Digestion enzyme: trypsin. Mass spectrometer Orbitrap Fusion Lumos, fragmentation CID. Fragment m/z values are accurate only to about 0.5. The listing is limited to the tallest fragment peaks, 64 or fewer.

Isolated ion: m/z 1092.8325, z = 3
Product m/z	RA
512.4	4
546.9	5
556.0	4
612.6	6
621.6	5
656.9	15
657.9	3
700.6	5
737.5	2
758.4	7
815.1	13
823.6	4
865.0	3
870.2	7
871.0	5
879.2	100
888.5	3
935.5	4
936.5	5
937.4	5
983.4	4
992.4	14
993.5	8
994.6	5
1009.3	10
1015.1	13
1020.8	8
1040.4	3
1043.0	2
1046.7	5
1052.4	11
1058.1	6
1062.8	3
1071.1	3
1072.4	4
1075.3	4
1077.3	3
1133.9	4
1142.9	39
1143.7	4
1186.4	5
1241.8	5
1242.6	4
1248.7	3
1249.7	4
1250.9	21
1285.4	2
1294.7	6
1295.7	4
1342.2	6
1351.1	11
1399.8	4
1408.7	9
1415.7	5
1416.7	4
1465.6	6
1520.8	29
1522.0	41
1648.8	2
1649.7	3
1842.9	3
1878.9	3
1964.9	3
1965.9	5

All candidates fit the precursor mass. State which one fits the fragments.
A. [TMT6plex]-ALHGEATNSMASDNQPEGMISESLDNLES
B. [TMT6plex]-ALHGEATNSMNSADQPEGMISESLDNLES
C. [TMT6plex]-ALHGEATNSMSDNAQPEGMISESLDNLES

The answer is [TMT6plex]-ALHGEATNSMASDNQPEGMISESLDNLES, option A.

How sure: high
Fragment ions: 1520.8 (y14); 1648.8 (y15); 737.5 (b5); 512.4 (b8^2+); 556.0 (b9^2+); 621.6 (b10^2+); 656.9 (b11^2+); 1399.8 (b12); 700.6 (b12^2+); 815.1 (b14^2+); 879.2 (b15^2+); 992.4 (b17^2+); 1020.8 (b18^2+); 1142.9 (b20^2+); 1250.9 (b22^2+); 1351.1 (b24^2+); 1522.0 (b27^2+); 888.5 (y8-18); 1965.9 (b17-17); 1649.7 (y15 isotope)